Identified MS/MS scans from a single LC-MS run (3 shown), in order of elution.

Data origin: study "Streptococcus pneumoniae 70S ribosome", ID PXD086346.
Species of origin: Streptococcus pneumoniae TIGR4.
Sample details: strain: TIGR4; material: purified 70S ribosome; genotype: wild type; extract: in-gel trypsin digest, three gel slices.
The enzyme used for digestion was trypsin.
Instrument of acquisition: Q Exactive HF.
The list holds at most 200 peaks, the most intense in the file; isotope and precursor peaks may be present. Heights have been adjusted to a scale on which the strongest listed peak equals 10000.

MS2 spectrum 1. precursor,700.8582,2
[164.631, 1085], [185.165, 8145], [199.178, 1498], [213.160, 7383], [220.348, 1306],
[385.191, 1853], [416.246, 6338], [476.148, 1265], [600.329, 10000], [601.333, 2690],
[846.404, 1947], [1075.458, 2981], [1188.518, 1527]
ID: VLINDMDPSPATK
Confidence in the match: 90%
Molecular formula: C60H101N15O21S
Theoretical neutral mass: 1399.7017 Da
Precursor mass error: +0.1 ppm
Protein match: ABC transporter, ATP-binding protein (SP_1715, A0A0H2UR55)
Location: 60-72
Identified fragments: y(4) 416.25, y(6) 600.33, y(8) 846.40, y(10) 1075.46, b(2) 213.16, a(2) 185.17, y(6)+i 601.33

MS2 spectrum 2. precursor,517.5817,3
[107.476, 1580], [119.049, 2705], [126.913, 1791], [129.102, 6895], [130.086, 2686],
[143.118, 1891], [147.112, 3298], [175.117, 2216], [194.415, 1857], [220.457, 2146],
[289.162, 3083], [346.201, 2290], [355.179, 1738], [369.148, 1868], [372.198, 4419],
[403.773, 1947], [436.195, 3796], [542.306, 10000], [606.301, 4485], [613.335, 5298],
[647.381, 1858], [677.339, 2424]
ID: EDMKEQLAGLM[Oxidation]GGR
Confidence in the match: 90%
Molecular formula: C62H107N19O23S2
Theoretical neutral mass: 1549.7229 Da
Precursor mass error: +0.3 ppm
Protein match: ATP-dependent zinc metalloprotease FtsH (ftsH, O69076)
Location: 495-508
Identified fragments: y(1) 175.12, y(3) 289.16, y(4) 436.20, y(6) 606.30, y(7) 677.34, y(4)-CH4SO 372.20, y(6)-CH4SO 542.31

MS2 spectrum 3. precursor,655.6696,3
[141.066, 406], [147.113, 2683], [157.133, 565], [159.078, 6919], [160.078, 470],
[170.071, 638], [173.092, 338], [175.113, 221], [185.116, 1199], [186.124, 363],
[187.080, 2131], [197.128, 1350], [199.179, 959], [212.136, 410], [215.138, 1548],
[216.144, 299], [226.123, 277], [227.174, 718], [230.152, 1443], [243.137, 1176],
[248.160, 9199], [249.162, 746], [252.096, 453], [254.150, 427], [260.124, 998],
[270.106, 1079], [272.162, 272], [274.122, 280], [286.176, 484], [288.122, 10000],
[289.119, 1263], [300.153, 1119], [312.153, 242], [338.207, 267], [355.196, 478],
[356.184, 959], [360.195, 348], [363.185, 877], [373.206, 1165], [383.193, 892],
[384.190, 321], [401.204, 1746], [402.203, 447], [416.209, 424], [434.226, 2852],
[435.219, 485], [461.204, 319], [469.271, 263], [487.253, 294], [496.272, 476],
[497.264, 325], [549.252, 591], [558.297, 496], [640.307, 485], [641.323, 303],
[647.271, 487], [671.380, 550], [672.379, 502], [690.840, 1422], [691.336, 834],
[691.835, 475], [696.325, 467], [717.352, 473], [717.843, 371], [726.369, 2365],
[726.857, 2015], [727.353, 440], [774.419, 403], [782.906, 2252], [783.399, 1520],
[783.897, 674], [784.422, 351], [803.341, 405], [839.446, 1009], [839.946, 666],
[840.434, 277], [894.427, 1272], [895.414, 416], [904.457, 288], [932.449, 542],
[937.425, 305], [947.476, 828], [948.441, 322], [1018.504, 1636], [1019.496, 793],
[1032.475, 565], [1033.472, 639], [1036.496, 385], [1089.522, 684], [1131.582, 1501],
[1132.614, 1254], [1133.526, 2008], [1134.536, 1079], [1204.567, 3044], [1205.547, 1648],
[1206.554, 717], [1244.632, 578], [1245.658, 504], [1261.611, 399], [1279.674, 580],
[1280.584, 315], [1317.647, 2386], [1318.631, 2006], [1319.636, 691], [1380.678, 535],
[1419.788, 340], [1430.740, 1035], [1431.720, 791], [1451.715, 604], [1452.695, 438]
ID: TGEILATTQRPTFDADTK
Confidence in the match: 99%
Molecular formula: C84H137N23O31
Theoretical neutral mass: 1963.9851 Da
Precursor mass error: +1.0 ppm
Protein match: Penicillin-binding protein 2x (pbpX, P14677)
Location: 298-315
Identified fragments: y(1) 147.11, y(2) 248.16, y(3) 363.19, y(4) 434.23, y(5) 549.25, y(6) 696.33, y(8) 894.43, y(11)^2 640.31, y(12) 1380.68, y(12)^2 690.84, y(13) 1451.72, y(13)^2 726.37, y(14)^2 782.91, y(15)^2 839.45, b(2) 159.08, b(3) 288.12, b(4) 401.20, y(2)-H2O 230.15, y(3)-H2O^2 173.09, y(4)-H2O 416.21, y(11)-H2O 1261.61, y(13)-H2O^2 717.35, y(13)-NH3^2 717.84, b(2)-H2O 141.07, b(3)-H2O 270.11, b(4)-H2O 383.19, b(5)-H2O 496.27, a(3) 260.12, int(IL-CO) 199.18, int(EI-CO) 215.14, int(IL) 227.17, int(EI) 243.14, int(LAT) 286.18, int(ATTQ) 402.20, int(PTFD) 461.20, int(PTFDAD) 647.27, int(EI-CO)+i 216.14, y(2)+i 249.16, y(12)^2+i 691.34, y(12)^2+2i 691.84, y(15)^2+i 839.95